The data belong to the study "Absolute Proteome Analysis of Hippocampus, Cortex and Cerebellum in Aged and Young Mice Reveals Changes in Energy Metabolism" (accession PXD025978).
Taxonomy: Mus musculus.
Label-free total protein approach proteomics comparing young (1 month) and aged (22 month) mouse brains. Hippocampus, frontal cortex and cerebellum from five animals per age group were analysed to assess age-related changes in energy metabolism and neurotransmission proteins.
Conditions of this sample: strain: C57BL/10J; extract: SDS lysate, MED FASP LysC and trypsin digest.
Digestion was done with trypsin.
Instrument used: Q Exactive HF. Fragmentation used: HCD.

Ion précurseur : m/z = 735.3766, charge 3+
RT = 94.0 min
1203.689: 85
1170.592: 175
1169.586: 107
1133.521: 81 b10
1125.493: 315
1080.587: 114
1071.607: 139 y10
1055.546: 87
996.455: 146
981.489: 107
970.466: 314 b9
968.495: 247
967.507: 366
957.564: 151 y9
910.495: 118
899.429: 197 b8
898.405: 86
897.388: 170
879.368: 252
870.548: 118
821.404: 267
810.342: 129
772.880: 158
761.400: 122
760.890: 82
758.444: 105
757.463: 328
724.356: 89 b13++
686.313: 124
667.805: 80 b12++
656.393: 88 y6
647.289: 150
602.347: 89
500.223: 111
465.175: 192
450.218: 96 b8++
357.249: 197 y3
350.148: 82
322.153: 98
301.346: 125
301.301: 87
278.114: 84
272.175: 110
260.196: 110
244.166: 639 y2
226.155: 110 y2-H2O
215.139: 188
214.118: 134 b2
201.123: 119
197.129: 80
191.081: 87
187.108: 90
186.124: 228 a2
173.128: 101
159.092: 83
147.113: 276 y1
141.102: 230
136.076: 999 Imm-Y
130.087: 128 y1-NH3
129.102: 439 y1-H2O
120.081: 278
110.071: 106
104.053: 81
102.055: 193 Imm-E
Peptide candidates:
  NVKPECLDAYNSLTEAVLPK, probability 99%
Cleavages seen: 11 of 19
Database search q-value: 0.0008
Protein: Protein NipSnap homolog 1 (Nipsnap1, O55125)
Organism: Mus musculus
Order not shown by the fragments: N1-V2, K3-D8, E15-V17